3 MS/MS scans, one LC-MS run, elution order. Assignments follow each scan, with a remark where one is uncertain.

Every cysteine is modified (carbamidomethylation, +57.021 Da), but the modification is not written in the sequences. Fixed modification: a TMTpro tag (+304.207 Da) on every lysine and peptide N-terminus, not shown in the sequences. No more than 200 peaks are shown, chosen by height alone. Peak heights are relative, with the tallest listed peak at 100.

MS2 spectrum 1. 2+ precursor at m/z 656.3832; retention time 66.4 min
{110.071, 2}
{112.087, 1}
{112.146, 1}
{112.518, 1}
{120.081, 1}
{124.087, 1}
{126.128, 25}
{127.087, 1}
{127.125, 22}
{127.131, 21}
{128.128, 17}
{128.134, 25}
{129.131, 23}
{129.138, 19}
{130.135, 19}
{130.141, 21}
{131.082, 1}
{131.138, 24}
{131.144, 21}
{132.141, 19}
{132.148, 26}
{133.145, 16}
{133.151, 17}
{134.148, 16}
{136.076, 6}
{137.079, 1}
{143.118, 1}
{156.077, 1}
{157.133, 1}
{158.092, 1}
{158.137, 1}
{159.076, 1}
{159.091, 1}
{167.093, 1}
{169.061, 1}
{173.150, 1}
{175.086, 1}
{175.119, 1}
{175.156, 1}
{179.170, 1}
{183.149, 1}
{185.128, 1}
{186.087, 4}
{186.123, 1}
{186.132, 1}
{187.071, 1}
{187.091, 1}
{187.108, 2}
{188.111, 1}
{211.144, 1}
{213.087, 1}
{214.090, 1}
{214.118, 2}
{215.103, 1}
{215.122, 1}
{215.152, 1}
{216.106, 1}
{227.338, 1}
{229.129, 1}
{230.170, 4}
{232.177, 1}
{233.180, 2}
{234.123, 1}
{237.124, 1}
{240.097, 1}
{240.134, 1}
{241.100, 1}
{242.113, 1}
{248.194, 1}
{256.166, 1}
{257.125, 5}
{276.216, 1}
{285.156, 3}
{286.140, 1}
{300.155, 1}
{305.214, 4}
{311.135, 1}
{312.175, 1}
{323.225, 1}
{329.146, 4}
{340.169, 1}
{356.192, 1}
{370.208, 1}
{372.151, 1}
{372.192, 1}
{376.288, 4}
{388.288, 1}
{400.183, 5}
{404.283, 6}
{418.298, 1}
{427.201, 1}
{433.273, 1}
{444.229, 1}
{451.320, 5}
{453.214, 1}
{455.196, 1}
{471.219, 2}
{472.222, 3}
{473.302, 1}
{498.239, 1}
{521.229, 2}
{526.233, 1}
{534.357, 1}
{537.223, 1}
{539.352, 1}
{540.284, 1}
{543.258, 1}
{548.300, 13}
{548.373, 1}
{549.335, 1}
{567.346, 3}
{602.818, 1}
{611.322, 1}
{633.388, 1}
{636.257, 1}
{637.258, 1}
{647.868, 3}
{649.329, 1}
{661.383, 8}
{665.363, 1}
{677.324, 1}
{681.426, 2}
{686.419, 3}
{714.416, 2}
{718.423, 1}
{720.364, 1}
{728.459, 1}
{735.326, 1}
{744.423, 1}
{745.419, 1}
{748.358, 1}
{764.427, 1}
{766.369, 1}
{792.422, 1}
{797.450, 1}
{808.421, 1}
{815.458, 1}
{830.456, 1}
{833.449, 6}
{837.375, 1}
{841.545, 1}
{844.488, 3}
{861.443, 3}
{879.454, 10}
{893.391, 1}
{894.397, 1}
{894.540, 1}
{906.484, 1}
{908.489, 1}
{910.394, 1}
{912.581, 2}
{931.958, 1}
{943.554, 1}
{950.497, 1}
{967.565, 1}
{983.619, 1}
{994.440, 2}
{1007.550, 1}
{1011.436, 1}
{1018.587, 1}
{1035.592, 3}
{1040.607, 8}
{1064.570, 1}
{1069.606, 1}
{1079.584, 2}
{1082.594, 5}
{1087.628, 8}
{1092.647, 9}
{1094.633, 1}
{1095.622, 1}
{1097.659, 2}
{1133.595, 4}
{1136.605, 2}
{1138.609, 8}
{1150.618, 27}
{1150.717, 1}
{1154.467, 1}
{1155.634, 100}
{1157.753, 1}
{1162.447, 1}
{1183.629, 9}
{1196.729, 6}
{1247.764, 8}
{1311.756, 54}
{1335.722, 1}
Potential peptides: not identified

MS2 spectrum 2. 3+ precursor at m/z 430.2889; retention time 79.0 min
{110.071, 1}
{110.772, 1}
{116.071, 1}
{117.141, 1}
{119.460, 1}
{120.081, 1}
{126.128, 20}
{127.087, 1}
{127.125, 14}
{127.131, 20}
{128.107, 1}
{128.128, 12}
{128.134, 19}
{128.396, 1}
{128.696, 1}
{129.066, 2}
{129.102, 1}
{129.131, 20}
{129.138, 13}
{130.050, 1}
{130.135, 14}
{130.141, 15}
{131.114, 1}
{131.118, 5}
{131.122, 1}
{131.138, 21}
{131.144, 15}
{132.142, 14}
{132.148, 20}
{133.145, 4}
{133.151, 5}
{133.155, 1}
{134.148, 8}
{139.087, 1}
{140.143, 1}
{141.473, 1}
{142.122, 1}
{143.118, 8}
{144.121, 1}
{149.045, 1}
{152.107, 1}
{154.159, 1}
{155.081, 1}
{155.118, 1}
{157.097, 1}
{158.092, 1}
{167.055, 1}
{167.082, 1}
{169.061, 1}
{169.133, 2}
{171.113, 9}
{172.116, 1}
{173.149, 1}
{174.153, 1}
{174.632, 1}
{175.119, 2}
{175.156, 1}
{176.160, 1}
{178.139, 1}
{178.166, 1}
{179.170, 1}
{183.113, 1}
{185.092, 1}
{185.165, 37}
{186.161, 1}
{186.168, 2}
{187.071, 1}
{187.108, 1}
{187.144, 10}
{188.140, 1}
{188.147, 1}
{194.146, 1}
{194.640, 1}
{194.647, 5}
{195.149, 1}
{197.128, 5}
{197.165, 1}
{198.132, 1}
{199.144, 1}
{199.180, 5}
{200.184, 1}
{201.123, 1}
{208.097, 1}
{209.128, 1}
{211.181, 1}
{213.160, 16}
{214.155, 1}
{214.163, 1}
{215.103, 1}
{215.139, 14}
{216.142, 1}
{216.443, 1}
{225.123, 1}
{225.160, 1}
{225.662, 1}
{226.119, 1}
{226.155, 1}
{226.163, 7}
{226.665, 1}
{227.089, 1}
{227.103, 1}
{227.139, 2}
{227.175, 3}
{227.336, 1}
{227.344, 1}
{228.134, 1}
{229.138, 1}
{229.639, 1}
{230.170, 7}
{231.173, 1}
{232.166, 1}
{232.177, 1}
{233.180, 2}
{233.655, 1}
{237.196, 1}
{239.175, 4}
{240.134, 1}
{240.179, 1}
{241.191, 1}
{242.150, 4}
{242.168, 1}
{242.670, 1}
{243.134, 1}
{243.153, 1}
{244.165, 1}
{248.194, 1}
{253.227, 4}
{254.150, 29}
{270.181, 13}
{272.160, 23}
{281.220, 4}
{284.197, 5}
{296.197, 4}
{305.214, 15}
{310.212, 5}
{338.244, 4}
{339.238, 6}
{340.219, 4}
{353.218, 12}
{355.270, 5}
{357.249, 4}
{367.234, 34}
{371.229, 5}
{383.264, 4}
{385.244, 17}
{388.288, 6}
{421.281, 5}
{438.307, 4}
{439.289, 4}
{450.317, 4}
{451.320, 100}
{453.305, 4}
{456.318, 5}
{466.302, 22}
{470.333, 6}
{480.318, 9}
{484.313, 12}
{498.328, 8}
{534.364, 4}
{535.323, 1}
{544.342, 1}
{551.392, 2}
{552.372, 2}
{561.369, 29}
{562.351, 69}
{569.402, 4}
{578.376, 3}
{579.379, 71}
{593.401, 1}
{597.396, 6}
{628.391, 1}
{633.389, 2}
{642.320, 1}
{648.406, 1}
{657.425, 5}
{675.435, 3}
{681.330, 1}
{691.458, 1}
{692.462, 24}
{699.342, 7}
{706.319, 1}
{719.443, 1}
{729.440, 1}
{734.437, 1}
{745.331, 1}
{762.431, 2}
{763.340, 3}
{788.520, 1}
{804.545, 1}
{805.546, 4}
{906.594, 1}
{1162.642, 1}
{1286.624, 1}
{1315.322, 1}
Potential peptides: no peptide assigned

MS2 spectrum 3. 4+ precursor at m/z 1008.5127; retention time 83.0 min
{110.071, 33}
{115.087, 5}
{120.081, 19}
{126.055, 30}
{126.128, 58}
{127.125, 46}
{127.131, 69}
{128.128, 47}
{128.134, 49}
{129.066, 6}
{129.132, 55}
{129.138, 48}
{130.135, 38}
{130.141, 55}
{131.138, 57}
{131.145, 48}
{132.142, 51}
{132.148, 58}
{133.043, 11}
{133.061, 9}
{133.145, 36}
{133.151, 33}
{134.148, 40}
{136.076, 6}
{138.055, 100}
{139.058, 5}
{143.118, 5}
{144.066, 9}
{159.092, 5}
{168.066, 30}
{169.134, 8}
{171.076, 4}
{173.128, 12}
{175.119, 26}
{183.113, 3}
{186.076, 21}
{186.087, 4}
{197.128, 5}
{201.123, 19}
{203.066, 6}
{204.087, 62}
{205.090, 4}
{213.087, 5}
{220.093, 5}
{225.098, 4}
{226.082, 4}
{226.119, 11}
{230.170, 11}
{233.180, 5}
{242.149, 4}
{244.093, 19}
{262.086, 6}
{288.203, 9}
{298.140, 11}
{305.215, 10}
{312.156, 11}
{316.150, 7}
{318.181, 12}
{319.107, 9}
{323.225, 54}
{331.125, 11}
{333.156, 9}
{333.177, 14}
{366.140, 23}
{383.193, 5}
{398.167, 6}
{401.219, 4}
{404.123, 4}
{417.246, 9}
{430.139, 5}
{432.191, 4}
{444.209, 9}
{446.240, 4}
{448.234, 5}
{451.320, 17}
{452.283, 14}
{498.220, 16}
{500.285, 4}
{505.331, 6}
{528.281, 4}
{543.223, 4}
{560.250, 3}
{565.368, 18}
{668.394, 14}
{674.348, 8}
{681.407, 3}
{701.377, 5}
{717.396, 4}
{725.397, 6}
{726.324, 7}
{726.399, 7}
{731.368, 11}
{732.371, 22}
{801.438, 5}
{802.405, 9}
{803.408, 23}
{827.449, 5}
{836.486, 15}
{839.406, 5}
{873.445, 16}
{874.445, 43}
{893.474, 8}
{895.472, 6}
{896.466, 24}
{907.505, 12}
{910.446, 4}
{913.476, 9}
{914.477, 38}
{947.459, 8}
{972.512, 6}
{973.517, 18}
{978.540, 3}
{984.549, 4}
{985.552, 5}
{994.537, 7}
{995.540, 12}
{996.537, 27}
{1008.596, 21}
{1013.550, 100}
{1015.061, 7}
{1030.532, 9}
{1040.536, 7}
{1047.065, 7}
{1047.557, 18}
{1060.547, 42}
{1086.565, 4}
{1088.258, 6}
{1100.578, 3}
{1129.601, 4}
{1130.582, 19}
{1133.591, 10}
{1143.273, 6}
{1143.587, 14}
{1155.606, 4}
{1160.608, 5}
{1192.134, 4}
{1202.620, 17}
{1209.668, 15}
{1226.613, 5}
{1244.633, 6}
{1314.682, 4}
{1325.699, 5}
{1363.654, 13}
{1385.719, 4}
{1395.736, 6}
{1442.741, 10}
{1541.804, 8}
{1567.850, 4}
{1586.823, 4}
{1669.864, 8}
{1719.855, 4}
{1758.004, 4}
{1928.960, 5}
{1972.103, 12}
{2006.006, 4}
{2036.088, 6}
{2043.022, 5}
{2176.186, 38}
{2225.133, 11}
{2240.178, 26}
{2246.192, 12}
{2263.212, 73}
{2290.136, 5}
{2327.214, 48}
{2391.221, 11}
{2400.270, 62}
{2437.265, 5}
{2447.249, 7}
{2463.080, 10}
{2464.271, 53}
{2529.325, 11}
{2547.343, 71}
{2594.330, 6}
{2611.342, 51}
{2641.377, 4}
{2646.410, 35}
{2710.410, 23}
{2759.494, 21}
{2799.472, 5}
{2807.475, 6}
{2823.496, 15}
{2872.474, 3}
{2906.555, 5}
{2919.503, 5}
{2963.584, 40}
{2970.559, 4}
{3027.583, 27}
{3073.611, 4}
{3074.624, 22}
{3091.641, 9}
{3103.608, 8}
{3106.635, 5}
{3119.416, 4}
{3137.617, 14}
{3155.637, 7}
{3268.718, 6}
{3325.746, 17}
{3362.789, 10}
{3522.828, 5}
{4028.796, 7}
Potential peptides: unidentified

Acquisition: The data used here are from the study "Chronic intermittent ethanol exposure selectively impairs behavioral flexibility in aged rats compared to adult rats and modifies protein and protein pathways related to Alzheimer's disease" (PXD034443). This one is from Rattus norvegicus. Sample details: material: hippocampus; time: young adult (8 weeks old at start); tmt mix: ethanol gavage and water gavage rats; fraction: 22. The sample was digested using trypsin. The mass spectrometer was Q Exactive HF.